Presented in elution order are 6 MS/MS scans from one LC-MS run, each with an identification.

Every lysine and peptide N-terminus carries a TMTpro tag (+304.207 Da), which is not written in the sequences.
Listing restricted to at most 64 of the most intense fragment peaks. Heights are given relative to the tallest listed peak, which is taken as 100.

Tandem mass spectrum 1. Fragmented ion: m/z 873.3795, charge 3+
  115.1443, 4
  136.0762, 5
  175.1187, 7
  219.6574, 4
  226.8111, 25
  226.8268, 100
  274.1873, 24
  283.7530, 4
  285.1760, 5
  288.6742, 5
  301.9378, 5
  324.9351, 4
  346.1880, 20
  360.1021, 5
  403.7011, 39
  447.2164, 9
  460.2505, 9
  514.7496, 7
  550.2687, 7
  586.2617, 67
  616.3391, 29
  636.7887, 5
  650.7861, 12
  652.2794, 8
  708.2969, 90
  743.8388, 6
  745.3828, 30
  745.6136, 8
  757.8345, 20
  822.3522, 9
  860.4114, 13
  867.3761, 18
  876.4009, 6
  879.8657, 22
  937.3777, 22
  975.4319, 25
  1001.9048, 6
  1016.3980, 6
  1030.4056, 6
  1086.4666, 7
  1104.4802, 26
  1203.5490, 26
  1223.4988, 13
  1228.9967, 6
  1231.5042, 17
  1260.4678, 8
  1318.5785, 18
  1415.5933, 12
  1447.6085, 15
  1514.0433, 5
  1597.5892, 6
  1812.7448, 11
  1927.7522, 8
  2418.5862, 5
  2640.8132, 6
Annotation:
  175.12 y1
  274.19 y2
  460.25 y4
  616.34 y6
  745.38 y7
  860.41 y8
  975.43 y9
  1104.48 y10
  1203.55 y11
  1318.58 y12
  1447.61 y13
  1812.74 y16
  1927.75 y17
  288.67 b2²⁺
  346.19 b3²⁺
  403.70 b4²⁺
  447.22 b5²⁺
  586.26 b7²⁺
  650.79 b8²⁺
  1415.59 b9
  708.30 b9²⁺
  757.83 b10²⁺
  822.35 b11²⁺
  879.87 b12²⁺
  937.38 b13²⁺
  1001.90 b14²⁺
  1030.41 b15²⁺
  1086.47 y10-H2O
  876.40 b5-NH3
  867.38 prec-H2O³⁺
  360.10 int(DED)
  136.08 imm. Y
Likeliest peptide: RDDDSYDEDVEDDEGVGEVR, confident
Molecular formula: C99[13C]7H161N27[15N]2O48
Calculated mass: 2617.1224 Da

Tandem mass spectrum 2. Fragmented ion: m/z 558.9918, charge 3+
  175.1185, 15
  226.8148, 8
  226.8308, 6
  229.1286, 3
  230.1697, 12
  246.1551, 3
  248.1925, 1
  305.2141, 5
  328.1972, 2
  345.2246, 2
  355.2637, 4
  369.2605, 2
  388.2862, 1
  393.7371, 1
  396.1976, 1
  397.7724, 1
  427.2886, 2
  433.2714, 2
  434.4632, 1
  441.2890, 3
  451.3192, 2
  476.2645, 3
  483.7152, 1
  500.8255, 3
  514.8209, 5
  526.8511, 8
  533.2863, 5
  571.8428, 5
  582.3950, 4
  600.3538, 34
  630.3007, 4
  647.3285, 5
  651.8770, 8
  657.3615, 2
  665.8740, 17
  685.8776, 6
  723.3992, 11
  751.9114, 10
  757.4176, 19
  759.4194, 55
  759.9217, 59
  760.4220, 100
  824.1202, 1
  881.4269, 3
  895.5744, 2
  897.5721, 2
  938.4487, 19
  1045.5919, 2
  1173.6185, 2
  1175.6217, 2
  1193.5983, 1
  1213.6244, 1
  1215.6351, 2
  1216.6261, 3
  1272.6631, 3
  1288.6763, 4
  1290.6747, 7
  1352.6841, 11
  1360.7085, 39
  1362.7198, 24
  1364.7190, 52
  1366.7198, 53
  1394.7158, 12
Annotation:
  175.12 y1
  246.16 y2
  345.22 y3
  476.26 y4
  533.29 y5
  647.33 y6
  881.43 y8
  938.45 y9
  369.26 b1²⁺
  397.77 b2²⁺
  441.29 b3²⁺
  514.82 b4²⁺
  571.84 b5²⁺
  600.35 b6²⁺
  665.87 b7²⁺
  229.13 y2-NH3
  328.20 y3-NH3
  630.30 y6-NH3
  657.36 b7-NH3²⁺
  305.21 tag ion
Likeliest peptide: KGSFNGMVAR, confident
Molecular formula: C61[13C]14H125N17[15N]4O19S
Calculated mass: 1673.9532 Da

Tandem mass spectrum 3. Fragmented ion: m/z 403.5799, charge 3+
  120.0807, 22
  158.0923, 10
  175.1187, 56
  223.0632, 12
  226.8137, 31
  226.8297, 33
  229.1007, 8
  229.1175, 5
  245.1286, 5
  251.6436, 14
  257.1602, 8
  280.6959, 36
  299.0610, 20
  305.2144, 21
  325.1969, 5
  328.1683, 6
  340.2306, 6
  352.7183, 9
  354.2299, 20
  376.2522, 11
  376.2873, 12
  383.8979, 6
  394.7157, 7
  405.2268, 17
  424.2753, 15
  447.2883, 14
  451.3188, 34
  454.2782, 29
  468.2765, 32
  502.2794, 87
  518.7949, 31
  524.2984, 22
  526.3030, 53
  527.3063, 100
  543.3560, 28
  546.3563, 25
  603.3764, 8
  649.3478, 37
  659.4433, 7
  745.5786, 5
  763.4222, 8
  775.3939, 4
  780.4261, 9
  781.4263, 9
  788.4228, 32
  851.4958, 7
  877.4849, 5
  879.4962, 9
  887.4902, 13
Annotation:
  175.12 y1
  405.23 y3
  502.28 y4
  251.64 y4²⁺
  649.35 y5
  280.70 b2²⁺
  354.23 b3²⁺
  468.28 b5²⁺
  158.09 y1-NH3
  257.16 y2-NH3
  788.42 y6-NH3
  394.72 y6-NH3²⁺
  543.36 b2-NH3
  376.29 a1
  229.10 int(PM)
  245.13 int(FP)
  328.17 int(PMV)
  120.08 imm. F
  305.21 tag ion
Likeliest peptide: VRFPMVR, confident
Molecular formula: C49[13C]7H94N14[15N]2O11S
Calculated mass: 1207.7184 Da

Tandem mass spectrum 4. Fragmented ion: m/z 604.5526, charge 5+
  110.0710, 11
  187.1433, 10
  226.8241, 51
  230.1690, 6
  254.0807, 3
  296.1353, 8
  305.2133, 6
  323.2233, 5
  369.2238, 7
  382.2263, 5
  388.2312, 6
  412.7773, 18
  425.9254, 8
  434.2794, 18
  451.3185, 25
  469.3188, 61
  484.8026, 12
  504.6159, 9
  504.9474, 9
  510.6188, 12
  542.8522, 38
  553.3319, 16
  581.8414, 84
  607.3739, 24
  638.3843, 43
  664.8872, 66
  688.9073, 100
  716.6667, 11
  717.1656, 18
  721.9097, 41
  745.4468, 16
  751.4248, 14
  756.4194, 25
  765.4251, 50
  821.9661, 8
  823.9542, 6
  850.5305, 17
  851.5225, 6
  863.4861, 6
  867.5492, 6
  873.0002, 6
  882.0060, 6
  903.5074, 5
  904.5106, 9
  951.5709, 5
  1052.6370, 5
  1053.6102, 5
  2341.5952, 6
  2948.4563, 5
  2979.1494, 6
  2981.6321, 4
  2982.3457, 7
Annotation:
  867.55 y7
  434.28 y7²⁺
  484.80 y8²⁺
  553.33 y9²⁺
  369.22 y9³⁺
  581.84 y10²⁺
  388.23 y10³⁺
  638.38 y11²⁺
  425.93 y11³⁺
  688.91 y12²⁺
  745.45 y13²⁺
  903.51 y16²⁺
  412.78 b2²⁺
  469.32 b3²⁺
  542.85 b4²⁺
  607.37 b5²⁺
  664.89 b6²⁺
  721.91 b7²⁺
  765.43 b8²⁺
  821.97 b9²⁺
  850.53 y7-NH3
  951.57 y8-NH3
  756.42 b8-H2O²⁺
  863.49 b10-H2O²⁺
  296.14 int(GHT)
  110.07 imm. H
  305.21 tag ion
Likeliest peptide: SKIFEDNSLTIGHTPLVRLNR, confident
Molecular formula: C122[13C]14H226N34[15N]4O38
Calculated mass: 3017.7271 Da

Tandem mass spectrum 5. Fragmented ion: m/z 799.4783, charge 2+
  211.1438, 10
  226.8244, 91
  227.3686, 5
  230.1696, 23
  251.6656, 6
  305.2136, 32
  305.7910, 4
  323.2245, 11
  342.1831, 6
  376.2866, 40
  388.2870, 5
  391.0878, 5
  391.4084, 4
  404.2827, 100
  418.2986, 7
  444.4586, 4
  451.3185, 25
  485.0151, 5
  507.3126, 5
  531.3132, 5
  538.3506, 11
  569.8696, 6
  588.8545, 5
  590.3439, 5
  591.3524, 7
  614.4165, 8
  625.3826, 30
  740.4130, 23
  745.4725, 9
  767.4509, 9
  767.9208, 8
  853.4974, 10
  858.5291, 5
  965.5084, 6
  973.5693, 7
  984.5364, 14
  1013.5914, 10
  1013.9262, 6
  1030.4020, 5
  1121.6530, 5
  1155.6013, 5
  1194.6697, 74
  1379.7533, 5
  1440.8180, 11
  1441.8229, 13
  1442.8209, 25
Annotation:
  451.32 y1
  538.35 y2
  625.38 y3
  740.41 y4
  853.50 y5
  984.54 y6
  1194.67 y8
  404.28 b1
  614.42 b3
  858.53 b5
  973.57 b6
  376.29 a1
  211.14 int(PI)
  342.18 int(PIM)
  305.21 tag ion
Likeliest peptide: VPIMIDSSK, confident
Molecular formula: C59[13C]14H126N12[15N]4O20S
Calculated mass: 1596.9406 Da

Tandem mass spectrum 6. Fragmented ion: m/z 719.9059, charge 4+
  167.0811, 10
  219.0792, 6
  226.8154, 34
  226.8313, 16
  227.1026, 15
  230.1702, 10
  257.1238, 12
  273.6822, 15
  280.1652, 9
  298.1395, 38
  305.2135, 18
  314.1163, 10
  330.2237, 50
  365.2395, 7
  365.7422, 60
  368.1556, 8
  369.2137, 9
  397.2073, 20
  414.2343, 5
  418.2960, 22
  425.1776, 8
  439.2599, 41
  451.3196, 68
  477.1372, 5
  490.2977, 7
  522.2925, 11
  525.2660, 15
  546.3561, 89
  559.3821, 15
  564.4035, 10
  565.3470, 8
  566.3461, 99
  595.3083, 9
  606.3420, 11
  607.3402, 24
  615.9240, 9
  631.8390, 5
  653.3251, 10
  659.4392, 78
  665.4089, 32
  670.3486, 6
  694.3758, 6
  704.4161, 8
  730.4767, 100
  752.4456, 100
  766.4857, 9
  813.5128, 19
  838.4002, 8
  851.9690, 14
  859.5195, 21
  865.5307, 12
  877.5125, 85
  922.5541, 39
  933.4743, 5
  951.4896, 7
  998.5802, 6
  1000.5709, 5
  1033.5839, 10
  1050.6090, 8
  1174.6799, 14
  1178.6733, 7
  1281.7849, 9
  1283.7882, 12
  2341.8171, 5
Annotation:
  451.32 y1
  566.35 y2
  665.41 y3
  752.45 y4
  865.53 y5
  922.55 y6
  1050.61 y7
  1178.67 y8
  851.97 y13²⁺
  418.30 b1
  546.36 b2
  659.44 b3
  730.48 b4
  877.51 b5
  1174.68 b8
  1033.58 y7-NH3
  813.51 b5-CH4SO
  219.08 int(AM[+15.9949])
  227.10 int(PE)
  257.12 int(QQ)
  298.14 int(PEA)
  397.21 int(PEAV)
  525.27 int(PEAVQ)
  595.31 int(PSLPEA)
  653.33 int(PEAVQQ)
  305.21 tag ion
Likeliest peptide: LQLAM[+15.9949]PSLPEAVQQQGISVDK, confident
Molecular formula: C114[13C]14H216N28[15N]4O39S
Calculated mass: 2875.5974 Da

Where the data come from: The proteins were cleaved with trypsin. Note that the instrument was Orbitrap Fusion Lumos.